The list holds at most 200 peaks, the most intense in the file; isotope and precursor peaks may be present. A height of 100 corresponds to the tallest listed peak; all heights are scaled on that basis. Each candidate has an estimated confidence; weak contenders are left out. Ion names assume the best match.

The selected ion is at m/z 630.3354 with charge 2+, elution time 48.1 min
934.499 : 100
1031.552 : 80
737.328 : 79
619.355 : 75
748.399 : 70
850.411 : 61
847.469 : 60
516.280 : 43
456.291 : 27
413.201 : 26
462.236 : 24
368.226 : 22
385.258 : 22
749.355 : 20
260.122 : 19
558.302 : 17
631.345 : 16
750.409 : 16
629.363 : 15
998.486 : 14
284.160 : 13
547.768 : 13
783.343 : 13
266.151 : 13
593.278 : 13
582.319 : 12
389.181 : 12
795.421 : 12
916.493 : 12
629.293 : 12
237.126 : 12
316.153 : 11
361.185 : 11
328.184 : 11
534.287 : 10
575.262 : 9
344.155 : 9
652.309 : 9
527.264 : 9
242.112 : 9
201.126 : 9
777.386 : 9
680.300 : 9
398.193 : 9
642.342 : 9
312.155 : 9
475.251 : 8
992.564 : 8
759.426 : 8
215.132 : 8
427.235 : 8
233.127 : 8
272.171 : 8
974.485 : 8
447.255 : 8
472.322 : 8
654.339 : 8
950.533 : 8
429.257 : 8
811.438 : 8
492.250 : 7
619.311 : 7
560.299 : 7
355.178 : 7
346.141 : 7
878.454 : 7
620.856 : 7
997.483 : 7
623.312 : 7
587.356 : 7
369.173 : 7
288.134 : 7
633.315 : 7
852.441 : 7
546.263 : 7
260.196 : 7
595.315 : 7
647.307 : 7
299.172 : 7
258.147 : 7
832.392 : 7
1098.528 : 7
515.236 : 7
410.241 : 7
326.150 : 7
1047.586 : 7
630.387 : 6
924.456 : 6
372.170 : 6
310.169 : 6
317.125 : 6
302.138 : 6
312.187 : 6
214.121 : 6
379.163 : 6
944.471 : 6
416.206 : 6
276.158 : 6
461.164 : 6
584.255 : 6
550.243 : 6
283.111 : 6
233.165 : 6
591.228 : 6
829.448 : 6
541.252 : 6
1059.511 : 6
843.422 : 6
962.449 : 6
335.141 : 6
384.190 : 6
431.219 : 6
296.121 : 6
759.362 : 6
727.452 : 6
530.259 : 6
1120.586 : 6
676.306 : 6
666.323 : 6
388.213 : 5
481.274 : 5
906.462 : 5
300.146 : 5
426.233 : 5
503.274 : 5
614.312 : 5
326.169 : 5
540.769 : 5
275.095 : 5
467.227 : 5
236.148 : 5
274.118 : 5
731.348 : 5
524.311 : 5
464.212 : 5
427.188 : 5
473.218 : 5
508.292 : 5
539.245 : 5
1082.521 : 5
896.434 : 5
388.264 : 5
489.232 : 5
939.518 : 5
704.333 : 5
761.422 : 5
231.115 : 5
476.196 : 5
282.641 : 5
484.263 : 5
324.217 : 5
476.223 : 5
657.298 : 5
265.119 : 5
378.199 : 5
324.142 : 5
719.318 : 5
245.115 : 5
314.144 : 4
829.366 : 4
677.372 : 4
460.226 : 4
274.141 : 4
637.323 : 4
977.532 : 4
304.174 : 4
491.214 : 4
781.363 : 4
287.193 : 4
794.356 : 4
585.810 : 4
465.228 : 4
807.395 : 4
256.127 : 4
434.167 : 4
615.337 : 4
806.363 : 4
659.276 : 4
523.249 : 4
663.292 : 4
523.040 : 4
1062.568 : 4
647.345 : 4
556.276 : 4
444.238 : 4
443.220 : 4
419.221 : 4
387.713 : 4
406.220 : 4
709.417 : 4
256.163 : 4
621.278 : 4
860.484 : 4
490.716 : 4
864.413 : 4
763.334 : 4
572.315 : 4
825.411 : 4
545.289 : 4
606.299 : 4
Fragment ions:
* 201.126 = a2
* 266.151 = internal-PSV-H2O
* 284.160 = internal-PSV
* 316.153 = internal-SVE
* 326.169 = b3
* 368.226 = y3-NH3
* 385.258 = y3
* 413.201 = b4
* 456.291 = y4
* 516.280 = y9²⁺
* 619.355 = y5
* 647.307 = internal-PSVEYA
* 748.399 = y6
* 847.469 = y7
* 916.493 = y8-H2O
* 934.499 = y8
* 1031.552 = y9
Possible identities:
- DIPSVEYAPLR (99%)
Modifications: none
Formula: C57H90N14O18
Monoisotopic mass: 1258.6558 Da
Precursor mass error: +0.4 ppm
Matched intensity: 31%
Cleavages seen: 7 of 10
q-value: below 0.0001
Order taken from the database: D1-I2, P9-R11
Probable co-eluting peptide: TGTFLGSMWEK/2 at m/z 628.80, with b3 260.122, y2 276.158, y3 462.236, y4 593.278, y6 737.328, y7 850.411, y8 997.483, y9 1098.528

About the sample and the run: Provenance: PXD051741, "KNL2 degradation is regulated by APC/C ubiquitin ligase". Sampled organism(s): Arabidopsis thaliana. Sample details: extract: IgG bead affinity purification, in-gel tryptic digest. The digesting enzyme was trypsin. Spectra were acquired on maXis.